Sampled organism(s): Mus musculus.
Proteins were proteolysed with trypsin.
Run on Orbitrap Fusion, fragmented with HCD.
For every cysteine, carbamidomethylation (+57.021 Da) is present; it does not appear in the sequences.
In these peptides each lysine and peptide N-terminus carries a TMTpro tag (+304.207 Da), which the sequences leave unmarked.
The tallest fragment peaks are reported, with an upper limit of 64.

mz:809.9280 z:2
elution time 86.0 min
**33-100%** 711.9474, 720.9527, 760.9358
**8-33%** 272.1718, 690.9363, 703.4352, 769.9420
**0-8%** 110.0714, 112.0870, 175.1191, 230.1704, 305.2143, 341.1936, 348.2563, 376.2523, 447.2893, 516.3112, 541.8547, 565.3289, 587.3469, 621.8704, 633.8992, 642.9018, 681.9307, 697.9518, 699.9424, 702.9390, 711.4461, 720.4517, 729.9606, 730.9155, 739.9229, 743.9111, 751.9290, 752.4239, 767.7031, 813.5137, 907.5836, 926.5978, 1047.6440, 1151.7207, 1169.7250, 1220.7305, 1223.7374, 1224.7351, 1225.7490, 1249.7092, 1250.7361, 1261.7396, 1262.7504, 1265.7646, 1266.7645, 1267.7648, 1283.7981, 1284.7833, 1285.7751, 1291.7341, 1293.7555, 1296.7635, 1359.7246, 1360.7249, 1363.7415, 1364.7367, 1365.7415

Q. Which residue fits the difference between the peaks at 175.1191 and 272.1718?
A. The residue matching the gap of 97.0527 is proline (P), residue mass 97.0528.

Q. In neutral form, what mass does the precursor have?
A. Result 1617.841 Da; calc: (m/z − 1.00728) × 2.

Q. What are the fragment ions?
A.
p-H3PO4(2+)	760.9358
y2	272.1718
b1	376.2523
b3-H3PO4	516.3112
b2	447.2893
y1	175.1191
a1	348.2563
b4-H3PO4	587.3469
intact tag	305.2143
b9-H3PO4	1249.7092
y3-H3PO4	341.1936
b6-H3PO4	813.5137
imm. R-NH3	112.0870
b8-H3PO4(2+)	541.8547
y8-H3PO4	907.5836
b7-H3PO4	926.5978

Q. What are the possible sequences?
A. AAS[+79.9663]ALLLRS[+79.9663]PR (very high, 99%)

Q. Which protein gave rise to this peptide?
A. Iron-sulfur cluster assembly enzyme ISCU (Iscu, Q9D7P6), residues 13 to 23.

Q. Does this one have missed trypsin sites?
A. The count is 1, after R8.